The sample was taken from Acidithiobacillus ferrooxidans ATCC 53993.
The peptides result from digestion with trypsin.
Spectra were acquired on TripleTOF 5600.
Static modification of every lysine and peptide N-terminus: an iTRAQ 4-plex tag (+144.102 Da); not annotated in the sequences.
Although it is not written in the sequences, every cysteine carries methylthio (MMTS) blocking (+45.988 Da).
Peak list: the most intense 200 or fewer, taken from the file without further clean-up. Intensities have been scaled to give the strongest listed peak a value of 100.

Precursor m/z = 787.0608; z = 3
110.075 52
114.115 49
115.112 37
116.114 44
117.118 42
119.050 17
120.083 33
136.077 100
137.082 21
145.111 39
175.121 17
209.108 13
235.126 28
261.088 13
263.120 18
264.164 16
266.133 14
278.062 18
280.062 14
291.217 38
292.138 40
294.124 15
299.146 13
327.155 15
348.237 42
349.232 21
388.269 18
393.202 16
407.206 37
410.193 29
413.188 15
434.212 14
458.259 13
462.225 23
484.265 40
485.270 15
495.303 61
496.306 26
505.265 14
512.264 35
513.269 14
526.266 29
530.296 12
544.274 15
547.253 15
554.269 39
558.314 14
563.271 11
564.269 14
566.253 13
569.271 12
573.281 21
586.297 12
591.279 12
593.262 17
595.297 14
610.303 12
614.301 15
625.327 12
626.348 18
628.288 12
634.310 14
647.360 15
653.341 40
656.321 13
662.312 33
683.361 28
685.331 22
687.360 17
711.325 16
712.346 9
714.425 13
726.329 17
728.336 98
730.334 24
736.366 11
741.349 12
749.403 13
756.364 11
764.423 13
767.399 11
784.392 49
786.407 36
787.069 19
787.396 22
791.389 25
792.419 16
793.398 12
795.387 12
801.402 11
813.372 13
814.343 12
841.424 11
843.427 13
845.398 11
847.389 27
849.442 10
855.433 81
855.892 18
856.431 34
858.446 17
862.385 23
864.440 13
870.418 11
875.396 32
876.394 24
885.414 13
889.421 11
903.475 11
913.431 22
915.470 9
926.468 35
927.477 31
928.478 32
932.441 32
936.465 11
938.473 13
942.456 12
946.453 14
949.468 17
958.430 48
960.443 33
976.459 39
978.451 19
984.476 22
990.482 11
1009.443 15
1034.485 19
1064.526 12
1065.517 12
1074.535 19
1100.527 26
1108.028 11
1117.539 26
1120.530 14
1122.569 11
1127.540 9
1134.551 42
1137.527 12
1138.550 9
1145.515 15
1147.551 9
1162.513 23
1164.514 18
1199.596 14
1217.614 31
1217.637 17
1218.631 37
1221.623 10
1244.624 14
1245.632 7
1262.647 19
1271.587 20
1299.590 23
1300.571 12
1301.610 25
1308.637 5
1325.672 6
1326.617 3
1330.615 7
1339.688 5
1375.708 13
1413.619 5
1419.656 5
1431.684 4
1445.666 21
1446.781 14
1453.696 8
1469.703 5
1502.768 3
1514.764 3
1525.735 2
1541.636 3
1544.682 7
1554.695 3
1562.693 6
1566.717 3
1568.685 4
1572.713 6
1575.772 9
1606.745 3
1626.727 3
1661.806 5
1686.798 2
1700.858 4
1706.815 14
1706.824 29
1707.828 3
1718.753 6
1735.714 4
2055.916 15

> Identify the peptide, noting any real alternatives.
FDFVMEAIQKAEAETGER
Probability: 0.99

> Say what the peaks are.
tag reporter = 114.115; tag reporter = 115.112; tag reporter = 116.114; tag reporter = 117.118; immonium F = 120.083; y1 = 175.121; b2 = 407.206; y4 = 462.225; b3 = 554.269; y5 = 591.279; b4 = 653.341; y6 = 662.312; b10(2+) = 749.403; b5 = 784.392; prec(3+) = 787.069; b12(2+) = 849.442; y8 = 862.385; y15(2+) = 903.475; b6 = 913.431; b14(2+) = 949.468; b7 = 984.476; y9-NH3 = 1117.539; y10-H2O = 1244.624; y10-H2O M+1 = 1245.632; y10 = 1262.647; y11 = 1375.708; y12 = 1446.781; y14 = 1706.824; y14 M+1 = 1707.828

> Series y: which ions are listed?
y1, y4, y5, y6, y8, y10, y11, y12, y14 and y15.

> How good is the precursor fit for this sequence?
The mass error is -6.9 ppm, as the calculated m/z is 787.0663.